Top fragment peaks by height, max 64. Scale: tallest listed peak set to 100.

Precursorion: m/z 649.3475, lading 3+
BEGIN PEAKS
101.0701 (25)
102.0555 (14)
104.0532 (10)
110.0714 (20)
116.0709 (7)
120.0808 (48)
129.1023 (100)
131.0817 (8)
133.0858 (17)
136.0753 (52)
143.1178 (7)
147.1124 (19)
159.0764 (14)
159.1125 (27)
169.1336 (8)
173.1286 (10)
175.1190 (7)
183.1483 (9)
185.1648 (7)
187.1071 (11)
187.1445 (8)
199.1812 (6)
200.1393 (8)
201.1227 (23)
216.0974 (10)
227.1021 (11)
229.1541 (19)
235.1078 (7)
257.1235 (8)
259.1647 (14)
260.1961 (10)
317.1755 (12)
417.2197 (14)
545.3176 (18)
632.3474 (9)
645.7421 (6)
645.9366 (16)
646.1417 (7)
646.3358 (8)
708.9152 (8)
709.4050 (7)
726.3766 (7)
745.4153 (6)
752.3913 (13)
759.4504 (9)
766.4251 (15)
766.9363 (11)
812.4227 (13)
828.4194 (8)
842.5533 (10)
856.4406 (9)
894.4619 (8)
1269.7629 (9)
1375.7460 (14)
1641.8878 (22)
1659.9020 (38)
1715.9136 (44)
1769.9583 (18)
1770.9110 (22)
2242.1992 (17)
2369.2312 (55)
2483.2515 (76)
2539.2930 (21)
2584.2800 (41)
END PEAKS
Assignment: ASQQDFENALNQVKLLK
Confidence in the match: secure
Formula: C85H140N24O28
Error: -3.2 ppm
Cleavages seen: 9 of 16
Matched peaks: 101.0701: immonium Q, 102.0555: immonium E, 120.0808: immonium F, 129.1023: y1-H2O, 131.0817: a2, 147.1124: y1, 159.0764: b2, 187.1445: y3(2+), 260.1961: y2, 708.9152: y12(2+), 766.4251: y13(2+), 842.5533: y7, 1269.7629: y11, 1641.8878: y14-H2O, 1659.9020: y14, 1769.9583: y15-H2O, 1770.9110: y15-NH3

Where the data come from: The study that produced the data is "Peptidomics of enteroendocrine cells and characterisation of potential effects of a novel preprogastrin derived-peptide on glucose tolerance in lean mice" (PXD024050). Organism(s): Mus musculus. Digested with trypsin. Data acquired on Q Exactive.